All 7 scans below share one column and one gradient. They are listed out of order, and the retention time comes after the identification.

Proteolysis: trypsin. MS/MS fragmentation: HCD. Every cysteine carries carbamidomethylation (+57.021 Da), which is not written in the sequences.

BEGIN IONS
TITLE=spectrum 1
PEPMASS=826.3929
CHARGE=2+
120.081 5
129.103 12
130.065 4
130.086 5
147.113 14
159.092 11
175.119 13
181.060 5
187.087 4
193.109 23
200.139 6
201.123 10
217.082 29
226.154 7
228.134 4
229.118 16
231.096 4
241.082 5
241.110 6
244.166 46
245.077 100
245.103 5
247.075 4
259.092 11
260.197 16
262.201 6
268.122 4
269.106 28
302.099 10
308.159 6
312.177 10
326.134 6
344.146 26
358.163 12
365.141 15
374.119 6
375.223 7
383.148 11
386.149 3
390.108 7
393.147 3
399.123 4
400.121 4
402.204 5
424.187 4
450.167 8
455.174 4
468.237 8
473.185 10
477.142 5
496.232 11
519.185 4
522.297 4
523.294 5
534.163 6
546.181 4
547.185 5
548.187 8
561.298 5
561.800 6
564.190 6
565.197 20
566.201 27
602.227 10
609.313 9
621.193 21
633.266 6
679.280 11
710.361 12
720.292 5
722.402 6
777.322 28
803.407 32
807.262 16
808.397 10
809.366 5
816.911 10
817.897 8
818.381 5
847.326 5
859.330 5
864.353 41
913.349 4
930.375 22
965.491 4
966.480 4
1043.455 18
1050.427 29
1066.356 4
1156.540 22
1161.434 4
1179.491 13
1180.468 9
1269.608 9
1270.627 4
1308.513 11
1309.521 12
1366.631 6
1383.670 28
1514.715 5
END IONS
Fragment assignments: 175.119 = y1, 241.110 = a2, 269.106 = b2, 312.177 = y2, 365.141 = b3-H2O, 383.148 = b3, 424.187 = y3-NH3, 468.237 = a4, 496.232 = b4, 609.313 = b5, 722.402 = b6, 859.330 = y6, 913.349 = y7-NH3, 930.375 = y7, 1043.455 = y8, 1156.540 = y9, 1269.608 = y10, 1366.631 = y11-NH3, 1383.670 = y11, 1514.715 = y12
Peptide candidates: {"HMNILLAECEEHR": "99%"}
Probable second peptide in the scan: DEVEEWSGSCNDPK (2+, m/z 826.33): 147.113 = y1, 244.166 = y2, 245.077 = b2, 344.146 = b3, 473.185 = b4, 602.227 = b5, 633.266 = y5, 720.292 = y6, 777.322 = y7, 864.353 = y8, 1050.427 = y9, 1308.513 = y11
tR = 30.3 min

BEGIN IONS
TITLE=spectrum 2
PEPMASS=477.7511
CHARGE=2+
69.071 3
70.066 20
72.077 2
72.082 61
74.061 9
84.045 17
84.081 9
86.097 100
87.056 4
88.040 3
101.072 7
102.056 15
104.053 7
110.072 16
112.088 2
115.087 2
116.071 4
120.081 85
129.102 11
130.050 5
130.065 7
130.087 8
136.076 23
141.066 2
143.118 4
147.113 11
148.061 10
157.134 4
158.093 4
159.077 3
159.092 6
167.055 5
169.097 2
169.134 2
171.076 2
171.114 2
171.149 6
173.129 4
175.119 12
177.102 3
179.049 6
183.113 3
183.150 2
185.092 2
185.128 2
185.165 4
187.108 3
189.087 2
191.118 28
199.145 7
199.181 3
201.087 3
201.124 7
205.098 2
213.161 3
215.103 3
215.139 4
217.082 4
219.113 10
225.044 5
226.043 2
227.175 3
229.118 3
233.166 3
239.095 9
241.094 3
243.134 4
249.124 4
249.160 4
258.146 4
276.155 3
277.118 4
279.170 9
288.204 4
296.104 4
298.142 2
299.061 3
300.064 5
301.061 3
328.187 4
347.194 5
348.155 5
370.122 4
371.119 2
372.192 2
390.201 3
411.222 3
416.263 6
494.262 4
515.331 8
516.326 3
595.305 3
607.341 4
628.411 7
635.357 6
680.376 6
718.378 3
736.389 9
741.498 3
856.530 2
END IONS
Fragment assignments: 84.045 = E-H2O immonium, 84.081 = K-NH3 immonium, 86.097 = L/I immonium, 102.056 = E immonium, 120.081 = F immonium, 129.102 = y1-H2O, 130.087 = y1-NH3, 147.113 = y1, 191.118 = a2, 219.113 = b2, 258.146 = y2-H2O, 276.155 = y2, 347.194 = y3, 348.155 = b3, 372.192 = internal-FEL-H2O, 390.201 = internal-FEL, 494.262 = y4, 607.341 = y5, 718.378 = y6-H2O, 736.389 = y6
Peptide candidates: {"AFELFAEK": "99%"}
Probable second peptide in the scan: VDILVGIAR (2+, m/z 478.30): 175.119 = y1, 215.103 = b2, 328.187 = b3, 416.263 = y4, 515.331 = y5, 628.411 = y6, 741.498 = y7, 856.530 = y8
tR = 48.1 min

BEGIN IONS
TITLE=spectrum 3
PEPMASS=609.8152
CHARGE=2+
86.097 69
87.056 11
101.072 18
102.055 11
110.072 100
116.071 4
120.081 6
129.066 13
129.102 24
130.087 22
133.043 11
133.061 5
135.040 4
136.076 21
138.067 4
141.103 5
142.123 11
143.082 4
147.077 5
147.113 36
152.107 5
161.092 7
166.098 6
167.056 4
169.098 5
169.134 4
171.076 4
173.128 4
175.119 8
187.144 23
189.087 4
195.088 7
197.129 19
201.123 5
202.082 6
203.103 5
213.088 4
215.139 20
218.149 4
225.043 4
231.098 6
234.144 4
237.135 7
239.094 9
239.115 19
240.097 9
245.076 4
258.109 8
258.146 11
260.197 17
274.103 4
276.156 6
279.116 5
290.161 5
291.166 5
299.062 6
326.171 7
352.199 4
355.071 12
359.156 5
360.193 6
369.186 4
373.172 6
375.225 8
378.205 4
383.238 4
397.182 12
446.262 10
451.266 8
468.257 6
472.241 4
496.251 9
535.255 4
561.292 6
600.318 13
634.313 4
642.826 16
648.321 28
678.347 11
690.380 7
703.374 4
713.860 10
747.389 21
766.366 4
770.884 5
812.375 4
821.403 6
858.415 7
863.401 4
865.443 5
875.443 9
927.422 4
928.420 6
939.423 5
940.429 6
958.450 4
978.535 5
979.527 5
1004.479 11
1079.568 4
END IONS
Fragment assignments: 86.097 = L/I immonium, 101.072 = Q immonium, 102.055 = E immonium, 129.102 = y1-H2O, 130.087 = y1-NH3, 147.113 = y1, 187.144 = a2, 197.129 = b2-H2O, 215.139 = b2, 258.146 = y2-H2O, 274.103 = internal-SDA, 276.156 = y2, 326.171 = b3-H2O, 359.156 = internal-TEQ, 373.172 = internal-VSDA, 375.225 = y3, 446.262 = y4, 472.241 = b4, 561.292 = y5, 648.321 = y6, 747.389 = y7, 858.415 = y8-NH3, 875.443 = y8
Peptide candidates: {"LTEQVSDAVEK": "99%"}
tR = 21.9 min

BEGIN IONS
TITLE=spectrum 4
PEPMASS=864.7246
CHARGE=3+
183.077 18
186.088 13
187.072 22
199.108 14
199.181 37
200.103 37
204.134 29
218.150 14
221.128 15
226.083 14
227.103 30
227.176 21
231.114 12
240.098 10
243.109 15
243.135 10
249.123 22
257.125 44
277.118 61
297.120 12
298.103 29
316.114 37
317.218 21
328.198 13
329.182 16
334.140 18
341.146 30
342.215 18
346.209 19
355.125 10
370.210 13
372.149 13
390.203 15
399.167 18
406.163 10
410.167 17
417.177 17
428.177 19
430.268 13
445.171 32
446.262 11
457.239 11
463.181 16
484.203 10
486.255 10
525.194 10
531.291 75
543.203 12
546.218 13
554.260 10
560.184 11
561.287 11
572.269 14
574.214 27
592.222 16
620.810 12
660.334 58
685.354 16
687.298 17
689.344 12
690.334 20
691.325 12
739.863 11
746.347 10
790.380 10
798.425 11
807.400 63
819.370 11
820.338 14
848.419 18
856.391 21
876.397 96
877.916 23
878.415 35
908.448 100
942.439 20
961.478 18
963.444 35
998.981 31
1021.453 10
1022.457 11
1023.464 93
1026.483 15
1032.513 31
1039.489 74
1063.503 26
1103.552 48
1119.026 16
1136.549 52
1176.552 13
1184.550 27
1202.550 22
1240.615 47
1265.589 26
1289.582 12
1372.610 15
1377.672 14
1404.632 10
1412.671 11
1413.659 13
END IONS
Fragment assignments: 183.077 = b2-NH3, 200.103 = b2, 218.150 = y2, 240.098 = b3-NH3, 257.125 = b3, 328.198 = y3-H2O, 329.182 = y3-NH3, 334.140 = internal-FEG, 341.146 = internal-PEN, 342.215 = a4, 346.209 = y3, 370.210 = b4, 428.177 = internal-PENS, 457.239 = b5, 531.291 = y5, 554.260 = b6-H2O, 572.269 = b6, 660.334 = y6, 685.354 = b7, 790.380 = y7-NH3, 807.400 = y7, 848.419 = b8, 908.448 = y8, 963.444 = b9, 1022.457 = y9-NH3, 1039.489 = y9, 1184.550 = y10-H2O, 1202.550 = y10, 1289.582 = y11, 1372.610 = b13-H2O
Peptide candidates: {"AQGLSDLYDPENSYMTFEGQQAK": "99%"}
Probable second peptide in the scan: EGEFELFGEEDEIGK (2+, m/z 864.39): 187.072 = b2, 204.134 = y2, 316.114 = b3, 317.218 = y3, 446.262 = y4, 463.181 = b4, 561.287 = y5, 592.222 = b5, 690.334 = y6, 819.370 = y7, 876.397 = y8, 1023.464 = y9, 1136.549 = y10, 1265.589 = y11
tR = 62.5 min

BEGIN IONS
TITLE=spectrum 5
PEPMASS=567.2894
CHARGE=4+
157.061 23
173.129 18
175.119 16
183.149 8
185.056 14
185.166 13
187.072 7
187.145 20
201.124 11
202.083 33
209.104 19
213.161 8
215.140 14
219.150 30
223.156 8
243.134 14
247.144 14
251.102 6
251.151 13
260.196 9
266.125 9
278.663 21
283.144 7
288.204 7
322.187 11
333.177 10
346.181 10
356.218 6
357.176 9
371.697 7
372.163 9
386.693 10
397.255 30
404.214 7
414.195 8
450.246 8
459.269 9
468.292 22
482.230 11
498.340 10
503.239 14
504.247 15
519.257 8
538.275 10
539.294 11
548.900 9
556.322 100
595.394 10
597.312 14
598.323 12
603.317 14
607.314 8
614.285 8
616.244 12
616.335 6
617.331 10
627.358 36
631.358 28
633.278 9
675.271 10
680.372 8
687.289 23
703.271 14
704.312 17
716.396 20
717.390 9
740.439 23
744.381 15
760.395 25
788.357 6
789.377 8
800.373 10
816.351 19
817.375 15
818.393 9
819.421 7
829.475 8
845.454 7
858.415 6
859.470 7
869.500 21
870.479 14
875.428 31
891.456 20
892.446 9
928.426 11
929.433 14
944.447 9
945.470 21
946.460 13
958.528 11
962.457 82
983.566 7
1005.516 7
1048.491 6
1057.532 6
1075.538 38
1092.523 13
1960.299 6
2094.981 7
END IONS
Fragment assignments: 185.056 = b2-NH3, 202.083 = b2, 260.196 = y2, 322.187 = internal-HAI, 371.697 = y6-H2O(2+), 372.163 = internal-YAH, 397.255 = y3, 450.246 = internal-HAIQ, 468.292 = y4, 503.239 = internal-FFHA, 538.275 = y9(2+), 616.244 = b5-NH3, 631.358 = y5, 633.278 = b5, 687.289 = b6-NH3, 704.312 = b6, 760.395 = y6, 800.373 = b7-NH3, 818.393 = b14(2+), 875.428 = y7, 928.426 = b8-NH3, 944.447 = y8-H2O, 962.457 = y8, 1057.532 = y9-H2O, 1075.538 = y9, 1092.523 = b9
Peptide candidates: {"SNFFHAIQFVLSDEYAHLK": "99%"}
Probable second peptide in the scan: VGEAFVLIELAPLNGR (3+, m/z 566.66): 175.119 = y1, 346.181 = y3, 357.176 = b4, 459.269 = y4, 504.247 = b5, 556.322 = y5, 603.317 = b6, 627.358 = y6, 716.396 = b7, 740.439 = y7, 829.475 = b8, 958.528 = b9
tR = 78.5 min

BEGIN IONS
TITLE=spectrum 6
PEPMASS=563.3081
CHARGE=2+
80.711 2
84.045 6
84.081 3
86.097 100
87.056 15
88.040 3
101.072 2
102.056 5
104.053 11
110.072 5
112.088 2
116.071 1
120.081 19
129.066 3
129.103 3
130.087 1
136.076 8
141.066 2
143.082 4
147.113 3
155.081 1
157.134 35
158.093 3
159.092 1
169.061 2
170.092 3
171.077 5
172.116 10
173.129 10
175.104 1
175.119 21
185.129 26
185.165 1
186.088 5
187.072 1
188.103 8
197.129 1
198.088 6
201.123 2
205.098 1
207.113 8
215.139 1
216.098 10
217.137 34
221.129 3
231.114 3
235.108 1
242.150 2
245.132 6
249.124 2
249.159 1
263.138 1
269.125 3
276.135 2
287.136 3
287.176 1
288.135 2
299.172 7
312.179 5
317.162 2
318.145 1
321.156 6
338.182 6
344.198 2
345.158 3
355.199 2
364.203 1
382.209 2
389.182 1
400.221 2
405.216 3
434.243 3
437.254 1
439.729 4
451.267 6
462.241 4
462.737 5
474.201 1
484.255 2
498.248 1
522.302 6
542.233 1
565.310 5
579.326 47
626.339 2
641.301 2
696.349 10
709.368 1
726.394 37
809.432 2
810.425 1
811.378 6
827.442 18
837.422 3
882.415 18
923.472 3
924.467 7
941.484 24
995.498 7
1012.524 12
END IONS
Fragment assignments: 86.097 = L/I immonium, 87.056 = N immonium, 101.072 = internal-GA-CO, 112.088 = R-NH3 immonium, 120.081 = F immonium, 129.066 = internal-GA, 136.076 = Y immonium, 157.134 = a2, 158.093 = y1-NH3, 175.119 = y1, 185.129 = b2, 186.088 = internal-AN, 188.103 = internal-NT-CO, 198.088 = internal-NT-H2O, 205.098 = internal-FG, 216.098 = internal-NT, 221.129 = internal-TF-CO, 231.114 = internal-TF-H2O, 242.150 = internal-GAL, 249.124 = internal-TF, 269.125 = internal-ANT-H2O, 276.135 = internal-FGA, 287.136 = internal-ANT, 299.172 = b3, 321.156 = y2-NH3, 338.182 = y2, 382.209 = b4-H2O, 400.221 = b4, 405.216 = y7-H2O(2+), 434.243 = y3-NH3, 451.267 = y3, 462.241 = y8-H2O(2+), 462.737 = y8-NH3(2+), 498.248 = y9-NH3(2+), 522.302 = y4, 579.326 = y5, 709.368 = y6-NH3, 726.394 = y6, 809.432 = y7-H2O, 827.442 = y7, 923.472 = y8-H2O, 924.467 = y8-NH3, 941.484 = y8, 995.498 = y9-NH3, 1012.524 = y9
Peptide candidates: {"LANTFGALYR": "99%"}
tR = 41.8 min

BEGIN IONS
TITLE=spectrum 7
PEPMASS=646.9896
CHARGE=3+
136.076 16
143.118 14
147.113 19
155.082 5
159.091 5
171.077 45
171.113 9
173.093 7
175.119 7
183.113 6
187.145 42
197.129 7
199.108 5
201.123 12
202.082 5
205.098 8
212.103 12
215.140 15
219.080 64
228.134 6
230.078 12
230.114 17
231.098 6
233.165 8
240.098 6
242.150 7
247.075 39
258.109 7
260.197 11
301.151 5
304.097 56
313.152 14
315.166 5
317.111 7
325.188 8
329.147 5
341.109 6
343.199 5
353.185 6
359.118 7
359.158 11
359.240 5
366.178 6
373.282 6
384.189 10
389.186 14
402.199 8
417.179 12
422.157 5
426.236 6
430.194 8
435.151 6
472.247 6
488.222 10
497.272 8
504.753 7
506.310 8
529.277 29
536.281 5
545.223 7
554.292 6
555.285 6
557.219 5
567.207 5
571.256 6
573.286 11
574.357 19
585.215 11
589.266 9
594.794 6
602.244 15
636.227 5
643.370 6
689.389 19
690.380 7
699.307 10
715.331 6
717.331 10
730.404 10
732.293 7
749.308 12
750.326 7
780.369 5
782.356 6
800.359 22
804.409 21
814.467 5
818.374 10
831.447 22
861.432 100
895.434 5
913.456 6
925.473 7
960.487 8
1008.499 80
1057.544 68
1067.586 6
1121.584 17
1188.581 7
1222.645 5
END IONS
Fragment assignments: 143.118 = internal-GI-CO, 147.113 = y1, 155.082 = internal-AT-H2O, 171.113 = internal-GI, 173.093 = internal-AT, 187.145 = y3(2+), 197.129 = internal-TI-H2O, 202.082 = internal-SN, 205.098 = internal-FG, 212.103 = internal-ATG-H2O, 215.140 = internal-TI, 219.080 = a2, 228.134 = internal-NL, 230.114 = internal-ATG, 242.150 = internal-GIA, 247.075 = b2, 260.197 = y2, 301.151 = internal-ATGA, 304.097 = b3, 315.166 = internal-SNL, 317.111 = internal-DSN, 343.199 = internal-GIAT, 373.282 = y3, 389.186 = a4, 417.179 = b4, 430.194 = internal-DSNL, 435.151 = internal-FGDD, 488.222 = b5, 504.753 = y9(2+), 571.256 = b6-H2O, 574.357 = y5, 589.266 = b6, 689.389 = y6, 717.331 = b8, 800.359 = b9-H2O, 804.409 = y7, 818.374 = b9, 861.432 = y8, 913.456 = b10-H2O, 1008.499 = y9, 1121.584 = y10, 1222.645 = y11
Peptide candidates: {"DMGIATGATIFGDDSNLIK": "99%"}
tR = 69.7 min